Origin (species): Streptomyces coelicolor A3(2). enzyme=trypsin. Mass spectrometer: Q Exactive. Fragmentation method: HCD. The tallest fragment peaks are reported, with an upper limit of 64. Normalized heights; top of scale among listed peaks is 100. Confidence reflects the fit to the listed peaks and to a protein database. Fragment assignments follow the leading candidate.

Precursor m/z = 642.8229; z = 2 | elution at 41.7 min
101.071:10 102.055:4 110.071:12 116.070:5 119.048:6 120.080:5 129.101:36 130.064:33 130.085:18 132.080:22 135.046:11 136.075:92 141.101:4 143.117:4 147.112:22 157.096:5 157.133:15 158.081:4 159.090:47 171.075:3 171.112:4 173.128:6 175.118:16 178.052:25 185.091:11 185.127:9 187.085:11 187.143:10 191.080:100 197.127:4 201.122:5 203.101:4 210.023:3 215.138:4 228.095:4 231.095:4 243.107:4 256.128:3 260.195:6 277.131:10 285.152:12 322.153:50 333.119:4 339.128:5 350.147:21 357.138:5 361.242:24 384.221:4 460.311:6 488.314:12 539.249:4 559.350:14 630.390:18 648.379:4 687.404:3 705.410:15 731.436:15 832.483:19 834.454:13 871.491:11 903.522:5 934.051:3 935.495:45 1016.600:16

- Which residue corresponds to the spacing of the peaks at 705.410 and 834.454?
  The gap comes to 129.044. The residue that fits is glutamate (E), residue mass 129.043.

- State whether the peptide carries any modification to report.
  Negative.

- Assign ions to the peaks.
  102.055: immonium E; 129.101: y1-H2O; 130.085: y1-NH3; 136.075: immonium Y; 147.112: y1; 159.090: immonium W; 173.128: int TV-CO; 187.143: int TL-CO; 197.127: int TL-H2O; 201.122: int TV; 203.101: int TE-CO; 215.138: int TL; 231.095: int TE; 260.195: y2; 322.153: a2; 350.147: b2; 361.242: y3; 460.311: y4; 687.404: y7-H2O; 705.410: y7; 834.454: y8; 935.495: y9

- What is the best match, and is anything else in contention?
  YWTEGSTVTLK
Est. probability: 99%

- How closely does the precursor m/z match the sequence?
  Compared with the calculated m/z (642.8272), the error amounts to -6.6 ppm.

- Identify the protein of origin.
  Lipoprotein (SCO4934, Q9EWW2), residues 212 to 222.